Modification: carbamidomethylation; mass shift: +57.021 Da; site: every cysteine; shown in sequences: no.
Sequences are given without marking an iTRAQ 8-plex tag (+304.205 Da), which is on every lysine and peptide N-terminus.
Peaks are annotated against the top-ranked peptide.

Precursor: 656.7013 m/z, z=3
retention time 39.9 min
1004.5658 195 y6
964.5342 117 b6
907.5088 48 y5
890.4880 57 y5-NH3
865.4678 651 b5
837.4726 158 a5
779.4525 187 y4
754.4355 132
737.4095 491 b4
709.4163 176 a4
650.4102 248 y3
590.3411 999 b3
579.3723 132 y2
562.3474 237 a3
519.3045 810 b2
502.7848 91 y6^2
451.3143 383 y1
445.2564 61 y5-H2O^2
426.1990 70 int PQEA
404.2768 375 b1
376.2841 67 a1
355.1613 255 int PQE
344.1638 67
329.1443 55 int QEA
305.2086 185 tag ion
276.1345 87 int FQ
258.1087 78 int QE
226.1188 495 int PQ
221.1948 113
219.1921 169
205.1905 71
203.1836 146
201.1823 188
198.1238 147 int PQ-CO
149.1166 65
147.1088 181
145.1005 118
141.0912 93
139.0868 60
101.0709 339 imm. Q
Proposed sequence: VDAFQVPQEAQK (confidence 99%)
Modifications: only the fixed ones | Chemical formula: C74[13C]14H142N22[15N]2O26 | Monoisotopic mass: 1967.0937 Da | Precursor error: -5.9 ppm | Bonds covered: 11 of 11 | Measured neutral mass: 1967.082 Da | Stretches of unproven order: none

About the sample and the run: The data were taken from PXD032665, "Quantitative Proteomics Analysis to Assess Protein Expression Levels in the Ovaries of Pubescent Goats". Taxon: Capra hircus. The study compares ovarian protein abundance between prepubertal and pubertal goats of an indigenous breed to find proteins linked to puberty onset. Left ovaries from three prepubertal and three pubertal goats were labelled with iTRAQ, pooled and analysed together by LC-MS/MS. The sample: strain: Anhui white goat; material: ovary; itraq mix: prepubertal and pubertal ovaries. Proteins were proteolysed with trypsin. Acquired on Q Exactive HF.